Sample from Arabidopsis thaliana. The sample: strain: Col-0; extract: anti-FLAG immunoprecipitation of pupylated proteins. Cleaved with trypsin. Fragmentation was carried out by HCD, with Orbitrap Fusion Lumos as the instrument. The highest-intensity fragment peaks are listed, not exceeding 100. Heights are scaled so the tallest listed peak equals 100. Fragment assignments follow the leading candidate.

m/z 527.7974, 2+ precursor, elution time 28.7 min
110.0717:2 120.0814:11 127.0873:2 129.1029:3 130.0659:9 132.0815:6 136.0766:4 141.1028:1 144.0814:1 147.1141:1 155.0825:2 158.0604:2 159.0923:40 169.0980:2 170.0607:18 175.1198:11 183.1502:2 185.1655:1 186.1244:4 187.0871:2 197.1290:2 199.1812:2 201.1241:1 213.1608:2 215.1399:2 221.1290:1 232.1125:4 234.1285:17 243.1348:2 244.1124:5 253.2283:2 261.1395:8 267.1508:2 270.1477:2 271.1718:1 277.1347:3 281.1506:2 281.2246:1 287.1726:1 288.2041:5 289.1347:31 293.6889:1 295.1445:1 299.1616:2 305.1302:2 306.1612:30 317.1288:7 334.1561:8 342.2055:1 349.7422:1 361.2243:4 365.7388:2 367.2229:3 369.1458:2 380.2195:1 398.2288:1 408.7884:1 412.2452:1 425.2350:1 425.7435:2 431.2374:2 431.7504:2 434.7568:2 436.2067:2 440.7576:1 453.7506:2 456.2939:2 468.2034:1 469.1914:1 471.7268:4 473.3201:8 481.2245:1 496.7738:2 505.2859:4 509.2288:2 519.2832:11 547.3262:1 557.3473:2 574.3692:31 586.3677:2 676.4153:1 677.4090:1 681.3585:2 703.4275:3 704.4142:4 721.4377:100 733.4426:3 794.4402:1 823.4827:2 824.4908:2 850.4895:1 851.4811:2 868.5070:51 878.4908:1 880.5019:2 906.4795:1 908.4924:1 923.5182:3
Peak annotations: y1 +R at 175.1198, y2 +L at 288.2041, y3 +K(cam) at 473.3201, y4 +T at 574.3692, y5 +F at 721.4377, y5^2 at 361.2243, y6 +F at 868.5070, y6^2 at 434.7568, b2 +WF at 334.1561, b3 +F at 481.2245, y3-NH3 at 456.2939, y4-NH3 at 557.3473, y5-H2O at 703.4275, y5-NH3 at 704.4142, y6-H2O at 850.4895, y6-NH3 at 851.4811, a2 at 306.1612, prec-NH3^2 at 519.2832, FF-CO internal at 267.1508, TK(cam) internal at 287.1726, FF internal at 295.1445, FTK(cam)L internal at 547.3262, Imm-F at 120.0814, Imm-W at 159.0923
Peptide call: WFFTK(cam)LR (probable)
Precursor error: +4.0 ppm | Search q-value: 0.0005 | Residues whose order the peaks leave open: none